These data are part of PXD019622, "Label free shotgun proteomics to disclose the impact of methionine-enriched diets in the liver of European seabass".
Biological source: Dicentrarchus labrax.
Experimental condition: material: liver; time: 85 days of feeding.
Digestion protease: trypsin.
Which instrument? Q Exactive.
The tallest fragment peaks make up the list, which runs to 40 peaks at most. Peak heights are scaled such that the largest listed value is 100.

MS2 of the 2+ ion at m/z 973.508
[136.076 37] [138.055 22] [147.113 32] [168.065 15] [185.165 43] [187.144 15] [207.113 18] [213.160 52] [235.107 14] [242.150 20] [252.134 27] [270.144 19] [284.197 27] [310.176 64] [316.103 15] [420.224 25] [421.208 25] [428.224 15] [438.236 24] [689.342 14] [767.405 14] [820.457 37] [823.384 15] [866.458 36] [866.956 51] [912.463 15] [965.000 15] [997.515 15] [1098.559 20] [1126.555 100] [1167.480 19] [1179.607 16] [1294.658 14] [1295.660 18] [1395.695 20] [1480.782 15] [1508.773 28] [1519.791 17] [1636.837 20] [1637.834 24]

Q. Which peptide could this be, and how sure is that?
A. VN(+0.98)GRPLEMVEPATLQYK 0.98

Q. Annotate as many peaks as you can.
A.
136.076  imm. Y
147.113  y1
242.150  internal-LQ
252.134  internal-PAT-H2O
270.144  internal-PAT
310.176  y2
420.224  y3-H2O
421.208  y3-NH3
428.224  b4
438.236  y3
689.342  b13-H2O++
767.405  b7
820.457  y7
866.458  y15++
866.956  y15++ 13C
965.000  precursor-NH3++
997.515  b9
1098.559  a10
1126.555  b10
1179.607  y10
1294.658  b12
1295.660  b12 13C
1395.695  b13
1480.782  a14
1508.773  b14
1636.837  b15
1637.834  b15 13C

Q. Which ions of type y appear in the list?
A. y1, y2, y3, y7, y10 and y15.

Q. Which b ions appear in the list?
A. b4, b7, b9, b10, b12, b13, b14 and b15.

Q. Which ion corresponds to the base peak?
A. The peak at m/z 1126.555 belongs to b10, i.e. the first 10 residues (VNGRPLEMVE), charge 1+.

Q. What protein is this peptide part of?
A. Small ribosomal subunit protein uS9 (A0A8C4I115), residues 66 to 82; it is shared, with other genes numbering 1.